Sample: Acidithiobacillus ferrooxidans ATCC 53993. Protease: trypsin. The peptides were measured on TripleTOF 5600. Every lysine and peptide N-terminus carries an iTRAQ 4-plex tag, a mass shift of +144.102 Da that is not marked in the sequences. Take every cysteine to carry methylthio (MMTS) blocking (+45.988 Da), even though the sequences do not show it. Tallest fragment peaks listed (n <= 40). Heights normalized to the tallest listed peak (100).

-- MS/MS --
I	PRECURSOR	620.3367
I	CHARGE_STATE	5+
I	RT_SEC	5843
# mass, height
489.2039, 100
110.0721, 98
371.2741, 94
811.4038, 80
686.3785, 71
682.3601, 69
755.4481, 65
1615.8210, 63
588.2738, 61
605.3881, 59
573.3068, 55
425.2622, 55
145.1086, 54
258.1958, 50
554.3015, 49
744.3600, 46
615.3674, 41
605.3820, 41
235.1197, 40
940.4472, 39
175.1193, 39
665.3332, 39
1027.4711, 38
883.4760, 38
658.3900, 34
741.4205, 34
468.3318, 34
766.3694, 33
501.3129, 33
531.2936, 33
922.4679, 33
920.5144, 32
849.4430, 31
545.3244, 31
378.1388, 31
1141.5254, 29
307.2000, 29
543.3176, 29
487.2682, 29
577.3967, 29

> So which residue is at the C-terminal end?
Arginine, written R.

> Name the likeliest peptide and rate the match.
LLPHLNEGKPAASLNLNSEEQEHLR
Estimated confidence: 99%

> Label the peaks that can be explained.
110.0721 immonium H | 371.2741 b2 | 811.4038 y6 | 682.3601 y5 | 605.3881 b4 | 573.3068 internal NEGK | 425.2622 y3 | 145.1086 intact tag | 258.1958 b1 | 554.3015 y4 | 615.3674 b15^3 | 235.1197 internal PH | 940.4472 y7 | 175.1193 y1 | 665.3332 y5-NH3 | 1027.4711 y8 | 468.3318 b3 | 1141.5254 y9 | 577.3967 a4

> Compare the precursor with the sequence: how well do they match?
Theoretical m/z 620.3385; mass error -2.9 ppm.

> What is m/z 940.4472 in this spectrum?
The peak at m/z 940.4472 is the ion y7, which here means the last 7 residues (EEQEHLR), charge 1+.

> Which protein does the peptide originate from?
Ribosome-binding ATPase YchF (ychF, A0A2W1KKH1), residues 168 to 192.

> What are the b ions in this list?
b1, b2, b3, b4 and b15.